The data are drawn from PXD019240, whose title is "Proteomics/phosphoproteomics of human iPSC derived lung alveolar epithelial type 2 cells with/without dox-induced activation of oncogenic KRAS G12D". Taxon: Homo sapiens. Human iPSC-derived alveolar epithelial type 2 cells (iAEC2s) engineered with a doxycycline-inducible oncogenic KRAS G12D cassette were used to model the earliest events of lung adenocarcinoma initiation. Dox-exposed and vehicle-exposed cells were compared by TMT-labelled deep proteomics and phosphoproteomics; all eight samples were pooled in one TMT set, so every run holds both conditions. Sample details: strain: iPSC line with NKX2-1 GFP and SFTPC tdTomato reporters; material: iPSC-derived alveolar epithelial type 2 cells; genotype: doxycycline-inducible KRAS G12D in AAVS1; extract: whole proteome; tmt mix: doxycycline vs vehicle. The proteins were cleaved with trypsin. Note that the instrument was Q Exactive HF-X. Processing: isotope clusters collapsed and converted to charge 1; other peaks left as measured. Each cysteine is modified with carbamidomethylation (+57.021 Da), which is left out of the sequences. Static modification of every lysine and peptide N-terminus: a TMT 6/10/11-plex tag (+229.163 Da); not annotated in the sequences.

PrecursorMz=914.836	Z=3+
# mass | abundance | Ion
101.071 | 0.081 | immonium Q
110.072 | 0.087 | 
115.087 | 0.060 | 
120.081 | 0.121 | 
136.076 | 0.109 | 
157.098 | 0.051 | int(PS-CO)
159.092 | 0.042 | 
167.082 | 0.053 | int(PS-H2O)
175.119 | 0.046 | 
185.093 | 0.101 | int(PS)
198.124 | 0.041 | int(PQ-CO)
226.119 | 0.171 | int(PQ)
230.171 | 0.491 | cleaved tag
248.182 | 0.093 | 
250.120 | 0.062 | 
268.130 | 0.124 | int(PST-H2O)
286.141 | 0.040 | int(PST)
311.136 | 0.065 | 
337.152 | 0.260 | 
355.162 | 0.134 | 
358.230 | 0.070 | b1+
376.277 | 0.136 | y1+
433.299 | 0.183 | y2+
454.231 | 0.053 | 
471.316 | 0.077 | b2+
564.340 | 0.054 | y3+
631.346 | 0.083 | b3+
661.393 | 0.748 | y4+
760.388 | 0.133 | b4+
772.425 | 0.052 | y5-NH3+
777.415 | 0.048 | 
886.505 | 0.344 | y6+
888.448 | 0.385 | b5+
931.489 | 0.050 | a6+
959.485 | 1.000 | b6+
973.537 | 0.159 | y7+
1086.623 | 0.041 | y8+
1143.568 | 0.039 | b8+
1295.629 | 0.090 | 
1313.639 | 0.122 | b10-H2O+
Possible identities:
- QLCEQAPSTSVLLLSPQPMGK: 99%
Modifications: only the fixed ones; Elemental formula: C114[13C]8H206N28[15N]2O36S2; Cleavages seen: 14 of 20; From protein: Alanine--tRNA ligase, mitochondrial (AARS2, Q5JTZ9); Position in protein: 902-922; Residues whose order the peaks leave open: P7-S8, T9-L13, P16-Q17